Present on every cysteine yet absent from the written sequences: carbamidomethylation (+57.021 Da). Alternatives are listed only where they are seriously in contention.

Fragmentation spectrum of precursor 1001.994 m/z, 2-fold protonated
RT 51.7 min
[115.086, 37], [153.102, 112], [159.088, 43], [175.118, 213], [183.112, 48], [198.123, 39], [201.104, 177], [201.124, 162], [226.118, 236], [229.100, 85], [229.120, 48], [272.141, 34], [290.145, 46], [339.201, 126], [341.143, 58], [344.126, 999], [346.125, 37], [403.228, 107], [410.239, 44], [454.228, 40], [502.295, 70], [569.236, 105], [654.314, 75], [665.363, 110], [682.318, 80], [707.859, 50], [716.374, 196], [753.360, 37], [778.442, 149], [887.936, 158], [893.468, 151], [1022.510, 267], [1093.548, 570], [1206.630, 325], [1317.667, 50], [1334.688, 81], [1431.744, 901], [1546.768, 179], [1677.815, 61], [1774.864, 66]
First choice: EVPMDPQLAEDIYVLDR
P(correct): 0.99
Chemical formula: C88H139N21O30S | Theoretical neutral mass: 2001.9717 Da | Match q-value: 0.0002 | Precursor neutral mass: 2001.973 Da
Labelled peaks:
[115.086, 37] unknown, [153.102, 112] unknown, [159.088, 43] unknown, [175.118, 213] y1, [183.112, 48] unknown, [198.123, 39] int PQ-CO, [201.104, 177] int PM-CO, [201.124, 162] a2, [226.118, 236] int PQ, [229.100, 85] int PM, [229.120, 48] b2, [272.141, 34] unknown, [290.145, 46] y2, [339.201, 126] int PQL, [341.143, 58] int DPQ, [344.126, 999] int PMD, [346.125, 37] unknown, [403.228, 107] y3, [410.239, 44] int PQLA, [454.228, 40] int DPQL, [502.295, 70] y4, [569.236, 105] int PMDPQ, [654.314, 75] unknown, [665.363, 110] y5, [682.318, 80] int PMDPQL, [707.859, 50] y12-NH3²⁺, [716.374, 196] y12²⁺, [753.360, 37] unknown, [778.442, 149] y6, [887.936, 158] y15²⁺, [893.468, 151] y7, [1022.510, 267] y8, [1093.548, 570] y9, [1206.630, 325] y10, [1317.667, 50] y11-NH3, [1334.688, 81] y11, [1431.744, 901] y12, [1546.768, 179] y13, [1677.815, 61] y14, [1774.864, 66] y15

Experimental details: Protein digestion was performed with trypsin. Instrument: Orbitrap Exploris 480, HCD.